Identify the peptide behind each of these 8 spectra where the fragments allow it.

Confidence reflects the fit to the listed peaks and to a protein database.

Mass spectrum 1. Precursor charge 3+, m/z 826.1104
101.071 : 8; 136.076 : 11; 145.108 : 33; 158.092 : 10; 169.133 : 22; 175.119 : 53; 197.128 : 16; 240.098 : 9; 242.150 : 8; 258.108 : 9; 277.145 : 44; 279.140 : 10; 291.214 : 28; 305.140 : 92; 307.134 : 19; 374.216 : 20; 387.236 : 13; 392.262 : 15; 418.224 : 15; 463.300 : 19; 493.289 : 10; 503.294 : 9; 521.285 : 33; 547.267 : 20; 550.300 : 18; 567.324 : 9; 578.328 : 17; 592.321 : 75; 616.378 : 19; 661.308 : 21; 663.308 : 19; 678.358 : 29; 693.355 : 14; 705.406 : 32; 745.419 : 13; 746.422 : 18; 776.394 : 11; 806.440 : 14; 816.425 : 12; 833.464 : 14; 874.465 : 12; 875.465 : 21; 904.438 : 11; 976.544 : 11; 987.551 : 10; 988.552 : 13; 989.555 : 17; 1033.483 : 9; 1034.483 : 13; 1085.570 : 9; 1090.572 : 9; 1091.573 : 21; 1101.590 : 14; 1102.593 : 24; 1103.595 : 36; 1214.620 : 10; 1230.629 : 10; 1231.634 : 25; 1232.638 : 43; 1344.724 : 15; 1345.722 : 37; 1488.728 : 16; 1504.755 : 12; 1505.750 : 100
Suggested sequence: [+144.1021]-ASAFALQEQPVVN[+0.9840]AVIDDATK[+144.1021]
Conf.: high
Calculated mass: 2475.3101 Da | Precursor error: -0.3 ppm | Bond coverage: 14 of 20 | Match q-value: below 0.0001
Fragment assignments:
101.071 → Imm-Q
145.108 → cleaved tag
291.214 → y1+
374.216 → b3+
392.262 → y2+
463.300 → y3+
493.289 → a4+
521.285 → b4+
578.328 → y4+
592.321 → b5+
693.355 → y5+
705.406 → b6+
806.440 → y6+
833.464 → b7+
976.544 → y8+
1090.572 → b9+
1091.573 → y9+

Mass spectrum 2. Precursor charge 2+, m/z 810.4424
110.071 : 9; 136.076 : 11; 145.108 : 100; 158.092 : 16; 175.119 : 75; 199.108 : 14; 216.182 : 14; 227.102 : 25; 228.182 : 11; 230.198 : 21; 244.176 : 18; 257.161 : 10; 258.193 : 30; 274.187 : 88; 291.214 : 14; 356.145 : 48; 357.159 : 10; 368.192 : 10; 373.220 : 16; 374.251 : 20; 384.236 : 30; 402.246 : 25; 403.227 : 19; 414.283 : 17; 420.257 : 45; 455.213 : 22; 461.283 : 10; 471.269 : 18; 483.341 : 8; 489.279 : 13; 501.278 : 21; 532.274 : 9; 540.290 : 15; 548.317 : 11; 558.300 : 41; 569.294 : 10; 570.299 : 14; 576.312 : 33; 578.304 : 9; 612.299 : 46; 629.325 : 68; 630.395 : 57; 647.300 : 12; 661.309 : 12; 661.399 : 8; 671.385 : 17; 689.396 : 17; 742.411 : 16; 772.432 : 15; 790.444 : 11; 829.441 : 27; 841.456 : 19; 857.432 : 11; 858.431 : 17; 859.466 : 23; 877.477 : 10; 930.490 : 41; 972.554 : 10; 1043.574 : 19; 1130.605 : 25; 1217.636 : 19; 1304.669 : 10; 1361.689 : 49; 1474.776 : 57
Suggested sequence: [+144.1021]-LGSSSLTSIPEEVR with an M+1 precursor
Conf.: high
Calculated mass: 1617.8696 Da | Bond coverage: 13 of 13 | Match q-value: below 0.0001
Fragment assignments:
145.108 → cleaved tag
158.092 → y1-NH3+
175.119 → y1+
199.108 → internal-PE-CO
227.102 → internal-PE
230.198 → a1+
257.161 → y2-NH3+
258.193 → b1+
274.187 → y2+
356.145 → internal-PEE
374.251 → a3+
384.236 → b3-H2O+
402.246 → b3+
403.227 → y3+
455.213 → internal-PEEV
461.283 → a4+
471.269 → b4-H2O+
489.279 → b4+
532.274 → y4+
548.317 → a5+
558.300 → b5-H2O+
576.312 → b5+
612.299 → y5-NH3+
629.325 → y5+
661.399 → a6+
671.385 → b6-H2O+
689.396 → b6+
742.411 → y6+
772.432 → b7-H2O+
790.444 → b7+
829.441 → y7+
859.466 → b8-H2O+
877.477 → b8+
930.490 → y8+
972.554 → b9-H2O+
1043.574 → y9+
1130.605 → y10+
1217.636 → y11+
1304.669 → y12+
1361.689 → y13+

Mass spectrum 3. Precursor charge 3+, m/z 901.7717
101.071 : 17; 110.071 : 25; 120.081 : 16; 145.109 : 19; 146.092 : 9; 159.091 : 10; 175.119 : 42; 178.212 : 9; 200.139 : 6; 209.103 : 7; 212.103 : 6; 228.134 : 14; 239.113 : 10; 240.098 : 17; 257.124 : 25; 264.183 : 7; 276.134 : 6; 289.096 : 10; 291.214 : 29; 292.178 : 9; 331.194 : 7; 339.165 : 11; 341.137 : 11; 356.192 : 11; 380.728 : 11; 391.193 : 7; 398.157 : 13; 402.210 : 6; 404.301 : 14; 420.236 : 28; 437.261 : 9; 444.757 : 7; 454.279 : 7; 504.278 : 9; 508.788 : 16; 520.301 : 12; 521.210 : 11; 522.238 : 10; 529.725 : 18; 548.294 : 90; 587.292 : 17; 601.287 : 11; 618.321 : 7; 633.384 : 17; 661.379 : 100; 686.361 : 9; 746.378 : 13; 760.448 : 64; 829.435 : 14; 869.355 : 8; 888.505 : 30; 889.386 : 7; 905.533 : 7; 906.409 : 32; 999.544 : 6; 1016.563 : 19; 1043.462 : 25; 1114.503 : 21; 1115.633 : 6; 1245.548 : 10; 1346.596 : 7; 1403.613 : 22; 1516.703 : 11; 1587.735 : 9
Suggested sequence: [+144.1021]-GFHDNNNDFLTMAEC[+57.0215]QFIIK[+144.1021] with an M+1 precursor
Conf.: low
Fragment assignments:
101.071 → Imm-Q
110.071 → Imm-H
120.081 → Imm-F
145.109 → cleaved tag
291.214 → y1+
331.194 → b2-H2O+
404.301 → y2+
521.210 → b8-NH3++
529.725 → b8++
601.287 → b4+

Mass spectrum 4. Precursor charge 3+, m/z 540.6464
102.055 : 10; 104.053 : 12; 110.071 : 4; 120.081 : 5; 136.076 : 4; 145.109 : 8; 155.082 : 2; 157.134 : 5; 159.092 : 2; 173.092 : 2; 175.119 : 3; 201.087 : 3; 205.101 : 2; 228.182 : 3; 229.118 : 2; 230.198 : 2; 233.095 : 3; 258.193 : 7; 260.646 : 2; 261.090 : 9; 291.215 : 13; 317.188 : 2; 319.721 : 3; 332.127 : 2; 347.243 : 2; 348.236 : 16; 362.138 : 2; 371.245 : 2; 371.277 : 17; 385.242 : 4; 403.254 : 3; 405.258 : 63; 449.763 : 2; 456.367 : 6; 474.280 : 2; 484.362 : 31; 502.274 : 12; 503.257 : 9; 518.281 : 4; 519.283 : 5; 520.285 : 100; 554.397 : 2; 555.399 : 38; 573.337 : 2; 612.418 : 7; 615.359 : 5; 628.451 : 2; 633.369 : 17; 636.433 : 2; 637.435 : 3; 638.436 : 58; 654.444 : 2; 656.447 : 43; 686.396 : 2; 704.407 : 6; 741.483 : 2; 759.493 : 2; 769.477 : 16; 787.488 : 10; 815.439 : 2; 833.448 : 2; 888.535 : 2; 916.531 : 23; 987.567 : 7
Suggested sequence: [+144.1021]-LLLATMEALN[+0.9840]GGK[+144.1021]
Conf.: high
Calculated mass: 1618.9208 Da | Precursor error: -2.1 ppm | Bond coverage: 12 of 12 | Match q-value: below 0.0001
Fragment assignments:
102.055 → Imm-E
104.053 → Imm-M
145.109 → cleaved tag
155.082 → internal-AT-H2O
173.092 → internal-AT
201.087 → internal-EA
205.101 → internal-TM-CO
229.118 → internal-LN[+0.9840]
230.198 → a1+
233.095 → internal-TM
258.193 → b1+
260.646 → y4++
261.090 → internal-ME
291.215 → y1+
317.188 → y5++
332.127 → internal-MEA
348.236 → y2+
362.138 → internal-TME
371.277 → b2+
405.258 → y3+
456.367 → a3+
484.362 → b3+
502.274 → y4-H2O+
503.257 → y4-NH3+
520.285 → y4+
555.399 → b4+
628.451 → a5+
633.369 → y5+
638.436 → b5-H2O+
656.447 → b5+
704.407 → y6+
759.493 → a6+
769.477 → b6-H2O+
787.488 → b6+
815.439 → y7-H2O+
833.448 → y7+
888.535 → a7+
916.531 → b7+
987.567 → b8+

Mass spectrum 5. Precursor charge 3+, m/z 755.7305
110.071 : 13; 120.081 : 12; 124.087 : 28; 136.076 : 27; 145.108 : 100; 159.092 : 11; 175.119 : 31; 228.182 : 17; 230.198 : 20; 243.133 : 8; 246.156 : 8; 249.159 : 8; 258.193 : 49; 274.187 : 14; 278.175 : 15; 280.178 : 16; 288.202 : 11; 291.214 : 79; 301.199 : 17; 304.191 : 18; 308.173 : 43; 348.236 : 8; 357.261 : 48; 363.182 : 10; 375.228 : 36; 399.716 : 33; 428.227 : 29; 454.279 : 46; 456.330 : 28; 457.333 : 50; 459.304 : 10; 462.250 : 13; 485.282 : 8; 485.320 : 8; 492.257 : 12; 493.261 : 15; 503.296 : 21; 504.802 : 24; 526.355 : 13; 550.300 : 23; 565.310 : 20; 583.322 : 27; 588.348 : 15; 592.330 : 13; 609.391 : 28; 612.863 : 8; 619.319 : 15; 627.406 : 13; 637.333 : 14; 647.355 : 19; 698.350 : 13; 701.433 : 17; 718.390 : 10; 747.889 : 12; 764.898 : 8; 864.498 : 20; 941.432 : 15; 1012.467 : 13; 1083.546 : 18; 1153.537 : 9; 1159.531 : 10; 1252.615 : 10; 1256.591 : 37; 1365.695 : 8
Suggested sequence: [+144.1021]-YLESVK[+144.1021]PFANEDEYK[+144.1021] with an M+1 precursor
Conf.: high
Calculated mass: 2263.1738 Da | Bond coverage: 12 of 14 | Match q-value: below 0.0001
Fragment assignments:
120.081 → Imm-F
136.076 → Imm-Y
145.108 → cleaved tag
274.187 → y1-NH3+
280.178 → a1+
291.214 → y1+
308.173 → b1+
454.279 → y2+
459.304 → internal-SVK[+144.1021]
504.802 → b6++
550.300 → b3+
565.310 → y3-H2O+
583.322 → y3+
588.348 → internal-ESVK[+144.1021]
619.319 → b4-H2O+
637.333 → b4+
698.350 → y4+
718.390 → b5-H2O+
764.898 → y10++
941.432 → y6+
1012.467 → y7+
1159.531 → y8+
1256.591 → y9+

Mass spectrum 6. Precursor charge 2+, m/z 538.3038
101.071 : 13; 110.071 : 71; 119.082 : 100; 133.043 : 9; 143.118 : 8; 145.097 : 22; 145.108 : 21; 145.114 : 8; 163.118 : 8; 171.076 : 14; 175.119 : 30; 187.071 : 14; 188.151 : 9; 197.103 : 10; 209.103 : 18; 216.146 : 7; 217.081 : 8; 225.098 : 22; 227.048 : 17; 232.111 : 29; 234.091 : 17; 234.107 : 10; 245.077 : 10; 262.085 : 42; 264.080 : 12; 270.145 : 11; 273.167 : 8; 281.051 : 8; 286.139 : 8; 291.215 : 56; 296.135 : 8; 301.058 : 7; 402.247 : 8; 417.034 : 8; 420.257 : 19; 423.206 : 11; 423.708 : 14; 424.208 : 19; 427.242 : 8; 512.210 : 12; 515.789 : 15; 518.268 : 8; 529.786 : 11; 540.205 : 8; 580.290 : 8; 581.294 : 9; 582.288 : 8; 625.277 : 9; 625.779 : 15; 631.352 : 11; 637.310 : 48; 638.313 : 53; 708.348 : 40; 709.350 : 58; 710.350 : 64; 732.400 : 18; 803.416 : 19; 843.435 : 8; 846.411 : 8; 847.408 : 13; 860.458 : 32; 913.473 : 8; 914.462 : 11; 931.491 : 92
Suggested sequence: [+144.1021]-AQTLQQSR
Conf.: fairly high
Calculated mass: 1074.5904 Da | Precursor error: +2.5 ppm | Bond coverage: 5 of 7 | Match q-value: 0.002
Fragment assignments:
101.071 → Imm-Q
145.108 → cleaved tag
175.119 → y1+
188.151 → a1+
216.146 → b1+
427.242 → b3-H2O+
518.268 → y4+
529.786 → p-NH3++
631.352 → y5+
732.400 → y6+
843.435 → y7-NH3+
860.458 → y7+

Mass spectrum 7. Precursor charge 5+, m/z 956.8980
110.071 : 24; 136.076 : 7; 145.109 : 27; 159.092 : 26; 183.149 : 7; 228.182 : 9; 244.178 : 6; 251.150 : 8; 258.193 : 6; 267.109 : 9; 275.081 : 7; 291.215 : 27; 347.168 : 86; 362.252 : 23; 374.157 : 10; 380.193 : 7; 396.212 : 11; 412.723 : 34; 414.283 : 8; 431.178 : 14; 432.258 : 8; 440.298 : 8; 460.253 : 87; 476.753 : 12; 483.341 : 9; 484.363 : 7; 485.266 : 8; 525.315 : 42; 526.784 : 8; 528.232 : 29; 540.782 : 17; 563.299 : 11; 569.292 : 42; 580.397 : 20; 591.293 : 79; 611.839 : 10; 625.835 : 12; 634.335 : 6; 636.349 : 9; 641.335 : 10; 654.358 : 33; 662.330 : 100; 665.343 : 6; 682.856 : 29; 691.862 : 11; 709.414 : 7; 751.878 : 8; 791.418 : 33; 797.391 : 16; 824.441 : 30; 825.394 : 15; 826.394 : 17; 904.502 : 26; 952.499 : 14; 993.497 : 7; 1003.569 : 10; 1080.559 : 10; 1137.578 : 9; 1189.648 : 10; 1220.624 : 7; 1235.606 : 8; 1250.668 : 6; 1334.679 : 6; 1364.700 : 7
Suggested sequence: [+144.1021]-YK[+144.1021]EDQQGLNC[+57.0215]SVANTPPLK[+144.1021]PIC[+57.0215]SEDTVLWVLHEYAK[+144.1021] with an M+1 precursor
Conf.: medium
Other contenders: [+144.1021]-YK[+144.1021]EDQQGLNC[+57.0215]SVAN[+0.9840]TPPLK[+144.1021]PIC[+57.0215]SEDTVLWVLHEYAK[+144.1021] (very low)
The extra dalton could be deamidation or an isotope peak.
Fragment assignments (first sequence):
110.071 → Imm-H
136.076 → Imm-Y
145.109 → cleaved tag
159.092 → Imm-W
251.150 → internal-LH
267.109 → internal-HE
275.081 → internal-NC[+57.0215]
291.215 → y1+
362.252 → y2+
380.193 → internal-LHE
396.212 → y5++
412.723 → b4++
476.753 → b5++
483.341 → internal-PLK[+144.1021]
525.315 → y3+
540.782 → b6++
569.292 → b7++
580.397 → internal-PPLK[+144.1021]
625.835 → b8++
636.349 → y4-H2O+
654.358 → y4+
682.856 → b9++
709.414 → b3+
791.418 → y5+
824.441 → b4+
904.502 → y6+
952.499 → b5+
1003.569 → y7+
1080.559 → b6+
1137.578 → b7+
1189.648 → y8+
1250.668 → b8+
1364.700 → b9+

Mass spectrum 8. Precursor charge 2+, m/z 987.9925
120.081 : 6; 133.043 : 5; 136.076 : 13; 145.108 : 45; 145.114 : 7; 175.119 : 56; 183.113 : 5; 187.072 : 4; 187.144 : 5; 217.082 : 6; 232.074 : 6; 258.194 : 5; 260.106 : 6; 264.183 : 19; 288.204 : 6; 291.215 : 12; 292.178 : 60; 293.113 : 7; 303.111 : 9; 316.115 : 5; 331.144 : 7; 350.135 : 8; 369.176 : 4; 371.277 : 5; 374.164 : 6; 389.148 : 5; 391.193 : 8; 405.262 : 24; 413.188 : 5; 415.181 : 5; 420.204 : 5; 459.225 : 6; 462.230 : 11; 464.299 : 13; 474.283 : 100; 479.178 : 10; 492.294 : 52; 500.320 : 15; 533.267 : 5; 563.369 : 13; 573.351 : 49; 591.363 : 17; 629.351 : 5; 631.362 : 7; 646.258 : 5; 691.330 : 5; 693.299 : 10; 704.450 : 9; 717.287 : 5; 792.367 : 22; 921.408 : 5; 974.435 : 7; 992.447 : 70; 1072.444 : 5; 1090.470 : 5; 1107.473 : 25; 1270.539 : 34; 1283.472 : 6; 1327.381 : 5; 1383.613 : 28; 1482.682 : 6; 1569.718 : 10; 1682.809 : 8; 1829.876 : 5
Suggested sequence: [+144.1021]-FLSVIYDAEVC[+57.0215]AASER with an M+1 precursor
Conf.: high
Calculated mass: 1972.9686 Da | Bond coverage: 14 of 15 | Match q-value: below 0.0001
Fragment assignments:
120.081 → Imm-F
133.043 → Imm-C(cam)
136.076 → Imm-Y
145.108 → cleaved tag
175.119 → y1+
187.072 → internal-DA
217.082 → internal-SE
232.074 → internal-C[+57.0215]A
260.106 → internal-VC[+57.0215]
264.183 → a1+
292.178 → b1+
303.111 → internal-C[+57.0215]AA
316.115 → internal-DAE
331.144 → internal-VC[+57.0215]A
350.135 → internal-YDA
374.164 → y3-NH3+
389.148 → internal-EVC[+57.0215]
391.193 → y3+
405.262 → b2+
415.181 → internal-DAEV
462.230 → y4+
464.299 → a3+
474.283 → b3-H2O+
479.178 → internal-YDAE
492.294 → b3+
533.267 → y5+
563.369 → a4+
573.351 → b4-H2O+
591.363 → b4+
693.299 → y6+
704.450 → b5+
792.367 → y7+
921.408 → y8+
974.435 → y9-H2O+
992.447 → y9+
1107.473 → y10+
1270.539 → y11+
1383.613 → y12+
1482.682 → y13+
1569.718 → y14+
1682.809 → y15+

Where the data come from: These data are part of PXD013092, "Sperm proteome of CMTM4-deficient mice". The origin of the sample is Mus musculus. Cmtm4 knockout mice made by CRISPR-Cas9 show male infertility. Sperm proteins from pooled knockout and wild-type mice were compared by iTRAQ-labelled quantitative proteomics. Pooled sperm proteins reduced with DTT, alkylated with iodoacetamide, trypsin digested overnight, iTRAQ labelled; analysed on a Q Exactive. Conditions of this sample: material: sperm; itraq mix: Cmtm4 knockout and wild type. Digestion enzyme: trypsin. Source instrument: Q Exactive.